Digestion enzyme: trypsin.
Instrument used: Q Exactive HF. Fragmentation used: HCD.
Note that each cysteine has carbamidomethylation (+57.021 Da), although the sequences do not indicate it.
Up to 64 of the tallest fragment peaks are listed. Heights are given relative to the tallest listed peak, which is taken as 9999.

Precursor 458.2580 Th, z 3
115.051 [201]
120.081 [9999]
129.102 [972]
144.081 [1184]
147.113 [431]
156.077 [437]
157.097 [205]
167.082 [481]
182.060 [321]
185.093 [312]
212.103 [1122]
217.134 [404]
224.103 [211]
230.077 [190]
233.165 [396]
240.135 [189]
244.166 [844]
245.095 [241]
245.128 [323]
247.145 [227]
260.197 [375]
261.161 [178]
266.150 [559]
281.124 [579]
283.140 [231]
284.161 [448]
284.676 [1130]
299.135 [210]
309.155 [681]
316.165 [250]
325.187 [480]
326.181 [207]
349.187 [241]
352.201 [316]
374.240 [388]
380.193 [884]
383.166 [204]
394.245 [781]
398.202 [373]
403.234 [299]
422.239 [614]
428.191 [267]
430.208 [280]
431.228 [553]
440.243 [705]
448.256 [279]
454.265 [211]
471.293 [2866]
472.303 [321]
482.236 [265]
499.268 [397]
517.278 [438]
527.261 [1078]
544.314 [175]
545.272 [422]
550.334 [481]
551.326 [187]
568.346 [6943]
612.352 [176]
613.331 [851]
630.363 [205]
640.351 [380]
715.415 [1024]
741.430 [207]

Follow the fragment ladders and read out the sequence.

The neutral mass calculated from the precursor m/z 458.2580 and charge 3+ is 1371.752 Da.

y fragments, read from the C-terminus, starting with one water and one proton (19.018):
y1 147.113: +128.095 = K
y2 260.197: +113.084 = L/I
y3 374.240: +114.043 = N
y4 471.293: +97.053 = P
y5 568.346: +97.053 = P
y6 715.415: +147.069 = F
Subtracting the last y ion from MH+: 657.34 = a stretch that the mass alone does not identify

b fragments, read from the N-terminus, starting with one proton (1.007):
b? 115.051: +114.044 = a gap consistent with N, or G + G
b? 212.103: +97.052 = P
b? 299.135: +87.032 = S
b? 398.202: +99.067 = V
b? 545.272: +147.070 = F

The complement of y 715.415 lies 113.08 from b 545.272: L/I

These singly charged ions give only part of the sequence: [gap 114.044]PSVFLFPPNLK. L = Leu or Ile.

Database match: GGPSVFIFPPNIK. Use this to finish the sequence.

The gap of 114.044 is GG, calculated 114.043.
Total: 1371.755 Da calculated, 1371.752 Da from the precursor.

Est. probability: 99%
Assigned peaks: {"b2": 115.05, "imm. F": 120.08, "y1-H2O": 129.10, "y1": 147.11, "internal PS-CO": 157.10, "internal PS-H2O": 167.08, "internal PS": 185.09, "b3": 212.10, "internal FP-CO": 217.13, "internal FI-CO": 233.17, "internal FP": 245.13, "internal VF": 247.15, "y2": 260.20, "internal FI": 261.16, "internal PSV-H2O": 266.15, "b4-H2O": 281.12, "internal PSV": 284.16, "y5 2+": 284.68, "b4": 299.14, "internal PPN": 309.16, "internal PNI": 325.19, "y3": 374.24, "b5-H2O": 380.19, "b5": 398.20, "internal PPNI": 422.24, "internal PSVF": 431.23, "y4-NH3": 454.27, "y4": 471.29, "a6": 517.28, "b6-H2O": 527.26, "internal PSVFI": 544.31, "b6": 545.27, "y5": 568.35, "b7-H2O": 640.35, "y6": 715.42}